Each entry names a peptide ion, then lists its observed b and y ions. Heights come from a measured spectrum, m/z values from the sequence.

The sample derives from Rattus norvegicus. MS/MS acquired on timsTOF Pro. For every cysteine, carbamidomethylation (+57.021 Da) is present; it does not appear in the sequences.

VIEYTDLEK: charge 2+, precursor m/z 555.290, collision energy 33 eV
* {389.239, 34} [y3]
* {504.266, 19} [y4]
* {505.266, 17} [b4]
* {605.314, 29} [y5]
* {606.313, 32} [b5]
* {768.377, 27} [y6]
* {897.420, 100} [y7]
* {1010.504, 24} [y8]

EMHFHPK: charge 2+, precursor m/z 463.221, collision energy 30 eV
* {244.166, 71} [y2]
* {261.090, 9} [b2]
* {381.224, 44} [y3]
* {398.149, 80} [b3]
* {528.293, 100} [y4]
* {545.218, 52} [b4]
* {665.352, 70} [y5]
* {682.277, 33} [b5]
* {779.329, 15} [b6]
* {796.392, 22} [y6]

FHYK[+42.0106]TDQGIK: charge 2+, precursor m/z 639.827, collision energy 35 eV
* {260.197, 18} [y2]
* {285.135, 48} [b2]
* {317.218, 15} [y3]
* {445.277, 27} [y4]
* {448.198, 35} [b3]
* {560.304, 19} [y5]
* {618.303, 31} [b4]
* {661.352, 51} [y6]
* {719.351, 9} [b5]
* {831.457, 20} [y7]
* {834.378, 26} [b6]
* {962.437, 9} [b7]
* {994.520, 100} [y8]
* {1019.458, 14} [b8]
* {1132.542, 7} [b9]

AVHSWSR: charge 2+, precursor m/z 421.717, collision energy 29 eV
* {262.151, 21} [y2]
* {308.172, 15} [b3]
* {395.204, 29} [b4]
* {448.230, 19} [y3]
* {535.262, 100} [y4]
* {672.321, 73} [y5]
* {771.390, 15} [y6]

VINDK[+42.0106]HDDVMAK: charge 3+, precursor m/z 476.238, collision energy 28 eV
* {218.150, 30} [y2]
* {327.203, 28} [b3]
* {349.190, 36} [y3]
* {408.189, 38} [y7++]
* {442.230, 28} [b4]
* {448.259, 45} [y4]
* {493.242, 40} [y8++]
* {550.756, 24} [y9++]
* {563.286, 24} [y5]
* {607.777, 95} [y10++]
* {664.319, 100} [y11++]
* {678.313, 43} [y6]
* {749.394, 9} [b6]
* {815.372, 38} [y7]
* {979.448, 35} [b8]
* {985.477, 25} [y8]
* {1078.516, 19} [b9]
* {1100.504, 5} [y9]
* {1214.547, 20} [y10]

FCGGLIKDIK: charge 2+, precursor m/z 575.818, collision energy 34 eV
* {503.319, 48} [y4]
* {616.403, 43} [y5]
* {648.317, 38} [b6]
* {786.508, 53} [y7]
* {843.530, 100} [y8]
* {891.439, 63} [b8]
* {1003.560, 29} [y9]

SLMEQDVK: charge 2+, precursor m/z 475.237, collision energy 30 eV
* {201.123, 49} [b2]
* {246.181, 9} [y2]
* {332.164, 47} [b3]
* {361.208, 44} [y3]
* {589.265, 35} [b5]
* {618.309, 20} [y5]
* {704.292, 28} [b6]
* {749.350, 100} [y6]
* {862.434, 8} [y7]

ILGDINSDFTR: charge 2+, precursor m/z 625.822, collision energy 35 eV
* {399.224, 71} [b4]
* {423.235, 59} [y3]
* {538.262, 84} [y4]
* {625.294, 100} [y5]
* {739.337, 61} [y6]
* {852.421, 49} [y7]
* {967.448, 78} [y8]
* {1024.469, 56} [y9]
* {1137.553, 56} [y10]

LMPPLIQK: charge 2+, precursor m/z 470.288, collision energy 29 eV
* {245.132, 43} [b2]
* {275.171, 63} [y2]
* {388.255, 34} [y3]
* {501.340, 40} [y4]
* {552.321, 27} [b5]
* {598.392, 64} [y5]
* {695.445, 100} [y6]
* {826.486, 16} [y7]

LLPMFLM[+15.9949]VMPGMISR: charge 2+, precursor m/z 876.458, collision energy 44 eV
* {324.228, 100} [b3]
* {506.276, 63} [y4]
* {563.297, 77} [y5]
* {660.350, 36} [y6]
* {791.390, 57} [y7]
* {890.459, 27} [y8]
* {1037.494, 62} [y9]
* {1297.646, 13} [y11]
* {1428.687, 42} [y12]

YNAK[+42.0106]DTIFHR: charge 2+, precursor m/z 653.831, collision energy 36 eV
* {278.114, 30} [b2]
* {312.178, 32} [y2]
* {349.151, 47} [b3]
* {459.246, 62} [y3]
* {519.256, 49} [b4]
* {572.330, 12} [y4]
* {634.283, 5} [b5]
* {673.378, 63} [y5]
* {735.331, 20} [b6]
* {788.405, 100} [y6]
* {848.415, 9} [b7]
* {958.510, 79} [y7]
* {995.483, 17} [b8]
* {1029.548, 48} [y8]
* {1132.542, 13} [b9]
* {1143.591, 23} [y9]

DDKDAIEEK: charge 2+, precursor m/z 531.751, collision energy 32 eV
* {231.061, 19} [b2]
* {276.155, 34} [y2]
* {359.156, 19} [b3]
* {405.198, 21} [y3]
* {474.183, 34} [b4]
* {518.282, 26} [y4]
* {545.220, 36} [b5]
* {589.319, 40} [y5]
* {658.304, 18} [b6]
* {704.346, 100} [y6]
* {787.347, 48} [b7]
* {832.441, 41} [y7]
* {916.389, 21} [b8]
* {947.468, 8} [y8]